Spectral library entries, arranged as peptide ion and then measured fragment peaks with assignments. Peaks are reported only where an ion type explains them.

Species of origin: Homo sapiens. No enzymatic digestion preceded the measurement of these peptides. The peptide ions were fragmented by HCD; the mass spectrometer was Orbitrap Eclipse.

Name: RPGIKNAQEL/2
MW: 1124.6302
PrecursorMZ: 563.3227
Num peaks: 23
101.071 13 immonium Q
102.055 18 immonium E
112.087 15 immonium R-NH3
132.102 18 y1
243.134 56 y2-H2O
254.161 68 b2
261.144 18 y2
324.701 14 b6-H2O(2+)
371.192 15 y3-H2O
396.272 22 a4
424.267 48 b4
424.741 63 b8-NH3(2+)
433.256 29 b8(2+)
488.772 21 b9-H2O(2+)
489.264 34 b9-NH3(2+)
497.776 64 b9(2+)
552.363 26 b5
554.318 36 precursor-H2O(2+)
554.813 100 precursor-NH3(2+)
666.405 29 b6
702.376 13 y6
737.447 27 b7
865.502 55 b8
Estimated confidence: high, 99%

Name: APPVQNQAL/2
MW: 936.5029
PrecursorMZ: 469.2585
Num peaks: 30
101.071 23 immonium Q
132.102 98 y1
141.102 79 a2
169.097 54 b2
203.139 48 y2
266.150 43 b3
294.182 23 internal PPV
314.146 8 internal NQA
325.187 23 internal PVQ
337.223 31 a4
365.219 79 b4
371.168 13 internal QNQ
422.240 56 internal PPVQ
439.230 11 internal PVQN
442.205 9 internal QNQA
465.283 22 a5
493.277 100 b5
536.283 16 internal PPVQN
567.289 27 internal PVQNQ
579.326 11 a6
590.295 10 b6-NH3
607.320 54 b6
638.326 15 internal PVQNQA
664.342 22 internal PPVQNQ
707.384 18 a7
718.352 35 b7-NH3
735.379 90 b7
778.420 11 a8
789.388 12 b8-NH3
806.414 25 b8
Estimated confidence: high, 98%

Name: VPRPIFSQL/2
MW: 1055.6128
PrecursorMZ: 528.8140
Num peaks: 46
101.071 17 immonium Q
120.081 42 immonium F
169.134 7 a2
183.149 6 internal PI-CO
197.129 18 b2
198.088 5 internal SQ-H2O
207.113 5 internal FS-CO
211.144 5 internal PI
216.098 27 internal SQ
217.098 4 internal FS-H2O
235.108 5 internal FS
242.150 32 y2-H2O
243.134 40 y2-NH3
254.162 11 internal PR
260.161 11 y2
282.188 4 b5(2+)
330.167 29 y3-NH3
335.220 3 b3-H2O
345.157 3 internal FSQ-H2O
347.193 5 y3
353.230 19 b3
355.722 13 b6(2+)
358.216 8 internal PIF
363.167 3 internal FSQ
390.233 19 b7-H2O(2+)
399.240 14 b7(2+)
454.263 4 b8-H2O(2+)
463.267 4 b8(2+)
464.299 8 internal PRPI
470.767 7 y8-NH3(2+)
477.235 3 y4-NH3
535.372 18 a5
563.367 74 b5
611.368 18 internal PRPIF
682.441 39 a6
687.373 3 y6-NH3
698.400 10 internal PRPIFS
710.436 100 b6
769.473 22 a7
779.457 44 b7-H2O
797.468 58 b7
843.474 5 y7-NH3
860.499 6 y7
897.531 19 a8
925.527 43 b8
940.527 16 y8-NH3
Estimated confidence: high, 99%

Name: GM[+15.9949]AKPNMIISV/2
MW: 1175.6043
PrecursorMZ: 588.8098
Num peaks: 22
104.053 7 immonium M
187.108 13 y2-H2O
205.065 11 b2
205.119 98 y2
212.103 16 b3-CH4SO
276.102 8 b3
318.203 8 y3
343.144 8 internal PNM
373.671 26 b7(2+)
404.196 6 b4
430.214 6 b8(2+)
456.229 10 internal PNMI
569.315 7 internal PNMII
579.807 7 precursor-H2O(2+)
615.295 10 b6
682.335 10 b7-CH4SO
746.334 100 b7
795.421 18 b8-CH4SO
831.426 9 a8
859.418 70 b8
908.503 16 b9-CH4SO
972.503 19 b9
Estimated confidence: high, 99%

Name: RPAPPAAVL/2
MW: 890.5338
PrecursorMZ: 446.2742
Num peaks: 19
132.102 11 y1
211.629 3 b4(2+)
231.170 9 y2
240.135 1 internal PAA
254.161 4 b2
260.156 3 b5(2+)
295.674 3 b6(2+)
307.188 1 b3-H2O
325.198 5 b3
331.193 4 b7(2+)
337.188 2 internal APPA
422.252 3 b4
562.347 6 a6
590.341 32 b6
633.384 35 a7
643.368 3 b7-H2O
661.379 100 b7
732.452 19 a8
760.447 15 b8
Estimated confidence: high, 99%